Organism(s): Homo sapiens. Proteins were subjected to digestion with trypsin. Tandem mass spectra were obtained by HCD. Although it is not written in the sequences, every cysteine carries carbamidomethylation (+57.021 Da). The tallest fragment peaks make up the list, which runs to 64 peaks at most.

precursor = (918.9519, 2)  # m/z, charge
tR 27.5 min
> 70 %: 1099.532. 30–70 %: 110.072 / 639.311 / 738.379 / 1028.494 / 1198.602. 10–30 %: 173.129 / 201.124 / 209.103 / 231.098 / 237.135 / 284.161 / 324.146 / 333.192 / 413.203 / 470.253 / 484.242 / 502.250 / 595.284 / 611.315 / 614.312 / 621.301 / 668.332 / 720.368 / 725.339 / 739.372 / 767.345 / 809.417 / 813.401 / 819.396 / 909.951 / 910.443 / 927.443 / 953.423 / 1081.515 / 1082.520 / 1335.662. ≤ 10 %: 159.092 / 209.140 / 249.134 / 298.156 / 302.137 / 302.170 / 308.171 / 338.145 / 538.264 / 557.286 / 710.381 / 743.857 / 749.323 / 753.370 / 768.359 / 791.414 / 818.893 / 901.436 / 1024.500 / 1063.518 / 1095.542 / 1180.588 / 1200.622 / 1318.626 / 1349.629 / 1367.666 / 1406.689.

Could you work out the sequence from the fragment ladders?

The neutral mass is 1835.889 Da for the 2+ precursor at m/z 918.9519.

The y series goes from the C-terminus, and its starting value is water plus a proton (19.018):
y2 333.192: +314.174 = a gap that may be K + W (this step gives no order)
y3 470.253: +137.061 = H
y4 557.286: +87.033 = S
y5 614.312: +57.026 = G
y7 813.401: +199.089 = a gap that may be A + Q (this step gives no order)
y8 927.443: +114.042 = N
y9 1028.494: +101.051 = T
y10 1099.532: +71.038 = A
y11 1198.602: +99.070 = V
y12 1335.662: +137.060 = H
y13 1406.689: +71.027 = A
From the end of the y ladder to the whole peptide (MH+): 430.21 = residues not identified by this step

b series, read from the N-terminus, starting from a proton (1.007):
b2 201.124: +200.117 = a gap that may be L/I + S, or T + V (this step gives no order)
b3 302.170: +101.046 = T
b5 502.250: +200.080 = a gap that may be A + E (this step gives no order)
b6 639.311: +137.061 = H
b7 738.379: +99.068 = V
b8 809.417: +71.038 = A
b10 1024.500: +215.083 = a gap that may be N + T, or Q + S (this step gives no order)
b11 1095.542: +71.042 = A
b 1367.666: +272.124 = residues not identified by this step
How far from the last b ion to MH+ minus water? 451.22 = residues not identified by this step

Across the two ladders, b 302.170 to the complement of y 1406.689: 129.04 = E
Across the two ladders, b 1095.542 to the complement of y 614.312: 128.05 = Q

Combined: [gap 200.117]TEAHVATNAQGSH[gap 314.174]. These steps give only the mass of each gap.

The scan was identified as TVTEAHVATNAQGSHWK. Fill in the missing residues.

200.117 Da is TV, whose residues add up to 200.116.
314.174 Da is WK, whose residues add up to 314.174.
The whole peptide comes to 1835.891 Da, against 1835.889 measured.

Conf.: almost certain
Explained peaks:
1099.532 y10
738.379 b7
639.311 b6
1198.602 y11
110.072 immonium H
1028.494 y9
173.129 a2
621.301 b6-H2O
614.312 y5
611.315 a6
1335.662 y12
333.192 y2
668.332 y12++
910.443 p-NH3++
809.417 b8
484.242 b5-H2O
324.146 internal HW
720.368 b7-H2O
927.443 y8
813.401 y7
201.124 b2
470.253 y3
209.103 internal AH
502.250 b5
231.098 internal TE
237.135 internal HV
284.161 b3-H2O
909.951 p-H2O++
413.203 b4-H2O
1081.515 y10-H2O
725.339 y6-NH3
1406.689 y13
302.170 b3
209.140 internal HV-CO
1024.500 b10
302.137 internal TEA
710.381 a7
743.857 b15-H2O++
791.414 b8-H2O
308.171 internal AHV
557.286 y4
1095.542 b11
1180.588 y11-H2O
1367.666 b14
1349.629 b14-H2O
159.092 immonium W
1318.626 y12-NH3
338.145 internal EAH
818.893 y15++